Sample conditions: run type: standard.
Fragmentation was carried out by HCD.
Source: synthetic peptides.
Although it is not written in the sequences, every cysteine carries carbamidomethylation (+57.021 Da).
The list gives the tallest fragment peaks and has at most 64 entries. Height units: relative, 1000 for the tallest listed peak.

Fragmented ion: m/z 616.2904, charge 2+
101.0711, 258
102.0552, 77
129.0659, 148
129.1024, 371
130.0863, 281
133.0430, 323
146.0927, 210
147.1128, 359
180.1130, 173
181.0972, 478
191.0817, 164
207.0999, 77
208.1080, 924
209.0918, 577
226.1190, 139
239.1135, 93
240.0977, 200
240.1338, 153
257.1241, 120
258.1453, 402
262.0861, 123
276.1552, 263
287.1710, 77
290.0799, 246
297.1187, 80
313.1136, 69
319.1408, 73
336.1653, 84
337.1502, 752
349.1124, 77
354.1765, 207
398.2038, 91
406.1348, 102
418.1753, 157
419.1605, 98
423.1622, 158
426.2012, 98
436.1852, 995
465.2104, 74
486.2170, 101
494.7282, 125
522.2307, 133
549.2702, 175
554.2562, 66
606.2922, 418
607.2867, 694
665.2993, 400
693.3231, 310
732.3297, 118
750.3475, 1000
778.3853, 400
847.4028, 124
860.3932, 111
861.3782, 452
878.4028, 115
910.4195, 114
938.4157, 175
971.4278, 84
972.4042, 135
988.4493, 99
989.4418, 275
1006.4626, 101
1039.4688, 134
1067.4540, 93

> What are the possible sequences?
#1 QPQQGSGLCEK (confidence 99%)

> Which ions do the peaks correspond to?
101.0711 [a1]; 102.0552 [immonium E]; 129.1024 [y1-H2O]; 130.0863 [y1-NH3]; 133.0430 [immonium C(cam)]; 147.1128 [y1]; 208.1080 [b2-H2O]; 209.0918 [b2-NH3]; 226.1190 [b2]; 257.1241 [int QQ]; 258.1453 [y2-H2O]; 262.0861 [int CE-CO]; 276.1552 [y2]; 290.0799 [int CE]; 336.1653 [b3-H2O]; 337.1502 [b3-NH3]; 354.1765 [b3]; 418.1753 [y3-H2O]; 419.1605 [y3-NH3]; 436.1852 [y3]; 465.2104 [b4-NH3]; 494.7282 [y9-H2O^2]; 522.2307 [b5-NH3]; 549.2702 [y4]; 606.2922 [y5]; 607.2867 [precursor-H2O^2]; 665.2993 [b7-H2O]; 693.3231 [y6]; 732.3297 [y7-H2O]; 750.3475 [y7]; 778.3853 [b8-H2O]; 860.3932 [y8-H2O]; 861.3782 [y8-NH3]; 878.4028 [y8]; 938.4157 [b9-H2O]; 988.4493 [y9-H2O]; 989.4418 [y9-NH3]; 1006.4626 [y9]; 1067.4540 [b10-H2O]

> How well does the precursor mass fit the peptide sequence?
The theoretical value, m/z 616.2904, yields a relative error of 0.0 ppm.